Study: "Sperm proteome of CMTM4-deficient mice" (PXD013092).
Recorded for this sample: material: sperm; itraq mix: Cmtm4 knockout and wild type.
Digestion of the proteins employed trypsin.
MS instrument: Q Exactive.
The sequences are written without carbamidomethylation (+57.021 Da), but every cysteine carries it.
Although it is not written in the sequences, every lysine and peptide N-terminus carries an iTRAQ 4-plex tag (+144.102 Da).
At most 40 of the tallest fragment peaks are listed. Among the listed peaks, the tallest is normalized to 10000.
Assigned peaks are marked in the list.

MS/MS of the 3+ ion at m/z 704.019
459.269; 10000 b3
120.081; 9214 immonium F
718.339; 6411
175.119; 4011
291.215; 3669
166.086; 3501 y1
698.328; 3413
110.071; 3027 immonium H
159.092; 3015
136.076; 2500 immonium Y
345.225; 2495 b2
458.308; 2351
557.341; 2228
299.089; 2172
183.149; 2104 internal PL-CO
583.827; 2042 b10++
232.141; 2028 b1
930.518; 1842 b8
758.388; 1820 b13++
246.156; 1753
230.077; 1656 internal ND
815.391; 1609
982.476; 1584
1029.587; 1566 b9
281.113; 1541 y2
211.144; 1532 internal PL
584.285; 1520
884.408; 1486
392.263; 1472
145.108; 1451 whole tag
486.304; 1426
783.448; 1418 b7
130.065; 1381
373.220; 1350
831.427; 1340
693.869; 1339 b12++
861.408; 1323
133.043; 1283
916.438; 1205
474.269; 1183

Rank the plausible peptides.
SINPLGGFVHYGEVTNDF
Probability: 0.99

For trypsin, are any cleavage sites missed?
Zero.

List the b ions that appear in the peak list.
b1, b2, b3, b7, b8, b9, b10, b12 and b13.